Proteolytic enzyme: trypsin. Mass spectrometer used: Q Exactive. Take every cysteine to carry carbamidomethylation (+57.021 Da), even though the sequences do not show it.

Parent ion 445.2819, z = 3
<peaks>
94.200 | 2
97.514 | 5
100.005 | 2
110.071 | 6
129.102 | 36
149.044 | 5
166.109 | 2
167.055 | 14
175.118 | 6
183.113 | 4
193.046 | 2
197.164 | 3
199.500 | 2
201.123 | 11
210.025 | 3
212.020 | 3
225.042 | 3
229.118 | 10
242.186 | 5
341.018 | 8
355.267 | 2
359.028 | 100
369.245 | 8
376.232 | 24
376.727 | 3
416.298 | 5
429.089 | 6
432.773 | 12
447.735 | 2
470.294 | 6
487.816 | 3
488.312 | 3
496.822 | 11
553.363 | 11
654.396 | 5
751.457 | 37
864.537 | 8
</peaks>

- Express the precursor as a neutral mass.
  (m/z − 1.00728) × 3 = 1332.824 Da.

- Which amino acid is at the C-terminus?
  Arginine (R).

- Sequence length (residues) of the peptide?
  Residues: 11.

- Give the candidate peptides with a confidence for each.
    LDIKLPTHIKR (99%)

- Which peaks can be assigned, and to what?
  Imm-H 110.071 | y1 175.118 | a2 201.123 | b2 229.118 | internal IK 242.186 | internal IKL 355.267 | y9(3+) 369.245 | y6(2+) 376.232 | y3 416.298 | y7(2+) 432.773 | b4 470.294 | y8-H2O(2+) 487.816 | y8-NH3(2+) 488.312 | y8(2+) 496.822 | y6 751.457 | y7 864.537